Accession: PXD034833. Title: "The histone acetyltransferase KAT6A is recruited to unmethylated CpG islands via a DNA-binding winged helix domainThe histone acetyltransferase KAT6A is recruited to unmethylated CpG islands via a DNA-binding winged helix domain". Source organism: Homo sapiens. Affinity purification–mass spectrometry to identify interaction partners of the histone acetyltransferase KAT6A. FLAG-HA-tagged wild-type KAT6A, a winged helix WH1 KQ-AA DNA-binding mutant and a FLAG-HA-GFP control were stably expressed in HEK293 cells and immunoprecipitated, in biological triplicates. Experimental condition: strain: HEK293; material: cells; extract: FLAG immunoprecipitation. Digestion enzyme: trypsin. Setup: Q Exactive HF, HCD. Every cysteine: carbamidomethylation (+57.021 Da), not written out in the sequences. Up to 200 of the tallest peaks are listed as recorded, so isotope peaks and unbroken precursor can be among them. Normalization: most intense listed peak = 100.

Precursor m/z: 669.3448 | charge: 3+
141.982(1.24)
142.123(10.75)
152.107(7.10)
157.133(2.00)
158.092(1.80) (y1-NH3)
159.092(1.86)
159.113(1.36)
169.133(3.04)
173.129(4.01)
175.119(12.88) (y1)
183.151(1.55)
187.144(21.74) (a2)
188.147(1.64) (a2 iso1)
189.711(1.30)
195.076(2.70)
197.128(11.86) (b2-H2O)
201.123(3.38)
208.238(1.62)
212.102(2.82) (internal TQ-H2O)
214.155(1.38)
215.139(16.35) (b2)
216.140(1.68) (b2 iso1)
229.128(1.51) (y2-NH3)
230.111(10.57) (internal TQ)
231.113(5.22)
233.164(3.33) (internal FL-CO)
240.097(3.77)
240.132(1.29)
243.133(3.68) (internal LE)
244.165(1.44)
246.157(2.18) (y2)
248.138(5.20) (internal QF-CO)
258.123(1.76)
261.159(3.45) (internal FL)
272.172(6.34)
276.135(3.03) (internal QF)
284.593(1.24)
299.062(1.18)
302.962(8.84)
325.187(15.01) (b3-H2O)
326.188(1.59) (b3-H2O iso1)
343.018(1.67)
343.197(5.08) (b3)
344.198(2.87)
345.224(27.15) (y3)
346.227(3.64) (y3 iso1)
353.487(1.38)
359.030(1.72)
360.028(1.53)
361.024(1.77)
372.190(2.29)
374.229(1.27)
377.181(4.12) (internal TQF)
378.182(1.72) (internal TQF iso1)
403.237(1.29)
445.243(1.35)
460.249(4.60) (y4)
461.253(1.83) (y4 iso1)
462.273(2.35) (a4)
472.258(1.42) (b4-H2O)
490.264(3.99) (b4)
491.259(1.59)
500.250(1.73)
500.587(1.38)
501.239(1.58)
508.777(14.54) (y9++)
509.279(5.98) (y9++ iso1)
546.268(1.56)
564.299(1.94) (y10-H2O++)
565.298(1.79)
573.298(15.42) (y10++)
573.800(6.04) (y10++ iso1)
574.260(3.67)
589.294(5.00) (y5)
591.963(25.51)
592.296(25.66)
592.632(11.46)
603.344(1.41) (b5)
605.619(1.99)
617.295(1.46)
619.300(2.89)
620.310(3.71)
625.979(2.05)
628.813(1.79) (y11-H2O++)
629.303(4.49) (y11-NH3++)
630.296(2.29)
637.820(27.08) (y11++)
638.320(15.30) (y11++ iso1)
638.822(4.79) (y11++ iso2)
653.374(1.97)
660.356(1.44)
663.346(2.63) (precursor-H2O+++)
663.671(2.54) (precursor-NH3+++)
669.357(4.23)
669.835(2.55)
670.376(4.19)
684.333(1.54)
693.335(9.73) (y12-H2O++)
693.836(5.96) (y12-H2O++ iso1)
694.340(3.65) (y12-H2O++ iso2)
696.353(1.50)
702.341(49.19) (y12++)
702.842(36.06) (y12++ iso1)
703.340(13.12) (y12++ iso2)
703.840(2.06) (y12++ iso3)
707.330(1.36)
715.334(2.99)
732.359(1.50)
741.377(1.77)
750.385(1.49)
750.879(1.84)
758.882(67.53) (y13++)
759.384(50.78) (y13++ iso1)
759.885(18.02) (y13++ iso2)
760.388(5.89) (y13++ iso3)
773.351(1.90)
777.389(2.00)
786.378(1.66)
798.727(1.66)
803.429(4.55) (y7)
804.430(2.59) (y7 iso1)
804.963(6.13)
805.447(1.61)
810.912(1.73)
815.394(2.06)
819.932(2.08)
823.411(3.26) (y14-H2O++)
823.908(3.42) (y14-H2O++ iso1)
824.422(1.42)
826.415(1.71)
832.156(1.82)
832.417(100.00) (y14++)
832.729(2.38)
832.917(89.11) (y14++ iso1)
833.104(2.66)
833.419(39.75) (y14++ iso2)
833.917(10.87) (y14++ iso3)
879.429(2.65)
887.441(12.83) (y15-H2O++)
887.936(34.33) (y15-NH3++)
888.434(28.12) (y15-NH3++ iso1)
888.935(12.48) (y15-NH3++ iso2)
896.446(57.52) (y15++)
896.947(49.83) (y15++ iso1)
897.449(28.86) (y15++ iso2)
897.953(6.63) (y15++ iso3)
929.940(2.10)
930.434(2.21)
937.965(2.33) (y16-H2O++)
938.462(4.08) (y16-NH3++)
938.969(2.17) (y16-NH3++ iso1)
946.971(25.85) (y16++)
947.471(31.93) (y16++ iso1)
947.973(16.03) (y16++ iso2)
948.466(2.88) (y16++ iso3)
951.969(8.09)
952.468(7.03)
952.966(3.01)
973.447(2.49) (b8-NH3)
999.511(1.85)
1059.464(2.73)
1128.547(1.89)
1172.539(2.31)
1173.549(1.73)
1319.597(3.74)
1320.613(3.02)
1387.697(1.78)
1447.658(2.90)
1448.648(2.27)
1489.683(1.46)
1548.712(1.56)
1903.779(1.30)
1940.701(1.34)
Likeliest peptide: LTQFLEEEGRTLEDVAR
Match probability: 0.99
Runners-up: none
Molecular formula: C86H140N24O31 | Monoisotopic mass: 2005.0116 Da | Intensity explained: 79% | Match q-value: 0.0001 | Measured neutral mass: 2005.013 Da